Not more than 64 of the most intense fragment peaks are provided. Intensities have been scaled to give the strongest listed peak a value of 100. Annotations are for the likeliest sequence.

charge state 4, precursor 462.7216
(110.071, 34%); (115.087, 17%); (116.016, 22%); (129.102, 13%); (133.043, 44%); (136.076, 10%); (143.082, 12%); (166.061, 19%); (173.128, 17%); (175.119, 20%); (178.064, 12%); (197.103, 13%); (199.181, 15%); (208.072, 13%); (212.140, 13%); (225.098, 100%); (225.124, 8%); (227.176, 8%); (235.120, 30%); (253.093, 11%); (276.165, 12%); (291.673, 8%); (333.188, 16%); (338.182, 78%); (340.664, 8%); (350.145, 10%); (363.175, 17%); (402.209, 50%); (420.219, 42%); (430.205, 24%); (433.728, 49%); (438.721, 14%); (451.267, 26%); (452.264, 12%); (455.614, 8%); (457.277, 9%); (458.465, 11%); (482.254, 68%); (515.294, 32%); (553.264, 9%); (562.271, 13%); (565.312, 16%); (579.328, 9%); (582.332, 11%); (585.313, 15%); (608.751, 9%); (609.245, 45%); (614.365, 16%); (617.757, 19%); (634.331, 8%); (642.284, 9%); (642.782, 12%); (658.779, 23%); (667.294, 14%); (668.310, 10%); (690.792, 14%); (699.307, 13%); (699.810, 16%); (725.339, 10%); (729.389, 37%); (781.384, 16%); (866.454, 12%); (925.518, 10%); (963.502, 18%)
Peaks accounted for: [(110.071, "imm. H"), (133.043, "imm. C(cam)"), (175.119, "y_1"), (197.103, "a_2"), (199.181, "int. LL-CO"), (225.098, "b_2"), (227.176, "int. LL"), (235.120, "int. PH"), (253.093, "int. HD"), (276.165, "y_2"), (333.188, "y_3"), (338.182, "b_3"), (350.145, "int. PHD"), (363.175, "b_6++"), (402.209, "y_4"), (433.728, "y_8++"), (451.267, "b_4"), (458.465, "precursor-NH3++++"), (482.254, "y_9++"), (515.294, "y_5"), (553.264, "y_10-H2O++"), (562.271, "y_10++"), (565.312, "b_5"), (608.751, "b_10-H2O++"), (609.245, "b_10-NH3++"), (614.365, "y_6"), (617.757, "b_10++"), (642.284, "y_11++"), (642.782, "y_11++ isotope"), (658.779, "b_11-NH3++"), (667.294, "b_11++"), (690.792, "y_12-NH3++"), (699.307, "y_12++"), (699.810, "y_12++ isotope"), (725.339, "b_6"), (729.389, "y_7"), (866.454, "y_8"), (963.502, "y_9")]
First choice: SHLLNC[Carbamidomethyl]C[Carbamidomethyl]PHDVLS[Dehydrated]GTR (0.85)
PTMs: carbamidomethylation on C6, carbamidomethylation on C7 and dehydration on S13
Mass error: +0.3 ppm
Explained intensity: 73%
Backbone bonds with an ion: 14 of 15
Species: Homo sapiens
Measured neutral mass: 1846.857 Da
Order taken from the database: S1-H2

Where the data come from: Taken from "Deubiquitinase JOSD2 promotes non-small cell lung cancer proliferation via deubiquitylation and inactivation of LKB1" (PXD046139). Sample organism: Homo sapiens. The sample: material: cell lysate affinity pull-down. Protease used: trypsin. Acquisition: HCD on Q Exactive Plus.